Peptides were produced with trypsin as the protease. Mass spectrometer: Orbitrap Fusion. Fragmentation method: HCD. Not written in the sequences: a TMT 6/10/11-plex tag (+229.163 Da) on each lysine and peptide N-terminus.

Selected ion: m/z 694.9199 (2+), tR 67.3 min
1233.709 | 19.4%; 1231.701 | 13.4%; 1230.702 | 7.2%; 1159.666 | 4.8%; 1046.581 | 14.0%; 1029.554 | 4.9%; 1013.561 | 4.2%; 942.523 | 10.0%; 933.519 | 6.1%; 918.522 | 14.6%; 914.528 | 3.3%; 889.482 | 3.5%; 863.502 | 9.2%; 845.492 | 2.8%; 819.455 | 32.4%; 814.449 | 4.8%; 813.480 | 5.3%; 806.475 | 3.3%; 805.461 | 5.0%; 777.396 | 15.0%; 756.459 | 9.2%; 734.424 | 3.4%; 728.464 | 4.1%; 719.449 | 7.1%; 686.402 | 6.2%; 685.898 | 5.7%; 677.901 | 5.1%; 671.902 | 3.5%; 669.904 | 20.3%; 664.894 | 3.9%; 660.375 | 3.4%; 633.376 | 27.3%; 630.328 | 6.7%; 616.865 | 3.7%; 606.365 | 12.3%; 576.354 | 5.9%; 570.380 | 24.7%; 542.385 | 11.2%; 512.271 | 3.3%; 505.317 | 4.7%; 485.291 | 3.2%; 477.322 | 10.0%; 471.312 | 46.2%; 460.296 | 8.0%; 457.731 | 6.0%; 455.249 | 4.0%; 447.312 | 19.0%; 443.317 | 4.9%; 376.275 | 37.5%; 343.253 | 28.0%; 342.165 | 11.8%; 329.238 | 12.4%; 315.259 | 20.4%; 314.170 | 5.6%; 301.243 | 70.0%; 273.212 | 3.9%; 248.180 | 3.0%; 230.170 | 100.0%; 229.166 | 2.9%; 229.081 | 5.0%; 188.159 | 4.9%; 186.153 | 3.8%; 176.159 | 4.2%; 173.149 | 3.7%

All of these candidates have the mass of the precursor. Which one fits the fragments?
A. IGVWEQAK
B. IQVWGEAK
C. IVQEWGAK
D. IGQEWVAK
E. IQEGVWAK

B. For the b and y ions, the match counts are 6 for A, 14 for B, 8 for C, 6 for D and 9 for E.

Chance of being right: 99%
Matched peaks:
230.170  intact tag
315.259  a1
343.253  b1
376.275  y1
443.317  a2
447.312  y2
471.312  b2
542.385  a3
570.380  b3
576.354  y3
633.376  y4
686.402  precursor-NH3(2+)
728.464  a4
756.459  b4
813.480  b5
819.455  y5
914.528  a6
918.522  y6
942.523  b6
1013.561  b7
1029.554  y7-NH3
1046.581  y7